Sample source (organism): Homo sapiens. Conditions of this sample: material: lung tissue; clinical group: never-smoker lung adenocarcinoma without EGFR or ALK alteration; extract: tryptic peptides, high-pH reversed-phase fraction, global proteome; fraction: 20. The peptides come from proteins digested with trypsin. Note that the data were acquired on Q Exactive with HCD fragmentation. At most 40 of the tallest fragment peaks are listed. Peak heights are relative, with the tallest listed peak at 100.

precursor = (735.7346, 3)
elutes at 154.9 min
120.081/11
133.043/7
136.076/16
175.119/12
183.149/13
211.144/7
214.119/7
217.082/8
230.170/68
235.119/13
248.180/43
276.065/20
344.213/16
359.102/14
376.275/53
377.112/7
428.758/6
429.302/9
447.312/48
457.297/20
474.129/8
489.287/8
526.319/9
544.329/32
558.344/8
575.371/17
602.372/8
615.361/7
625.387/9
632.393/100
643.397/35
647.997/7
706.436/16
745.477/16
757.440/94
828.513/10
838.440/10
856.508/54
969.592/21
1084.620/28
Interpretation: [TMT6plex]-NISVNVLDC[Carbamidomethyl]DTIGQAK[TMT6plex]
Probability correct: 0.99
Modifications: a TMT 6/10/11-plex tag on the N-terminus, carbamidomethylation on C9 and a TMT 6/10/11-plex tag on K16
Elemental formula: C88[13C]8H163N23[15N]2O31S
Error: -2.6 ppm
Bond coverage: 13 of 15
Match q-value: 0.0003
Protein's organism: Homo sapiens
Precursor neutral mass: 2204.182 Da
Residues the ladder does not order: C9-T11
What each peak is: 376.275 y1 | 447.312 y2 | 575.371 y3 | 632.393 y4 | 745.477 y5 | 344.213 b1 | 457.297 b2 | 544.329 b3 | 643.397 b4 | 757.440 b5 | 856.508 b6 | 969.592 b7 | 1084.620 b8 | 558.344 y3-NH3 | 615.361 y4-NH3 | 828.513 y6-H2O | 526.319 b3-H2O | 625.387 b4-H2O | 429.302 a2 | 214.119 internal-VN | 217.082 internal-DT | 276.065 internal-DC[Carbamidomethyl] | 359.102 internal-C[Carbamidomethyl]DT-H2O | 377.112 internal-C[Carbamidomethyl]DT | 133.043 imm C(cam) | 230.170 intact tag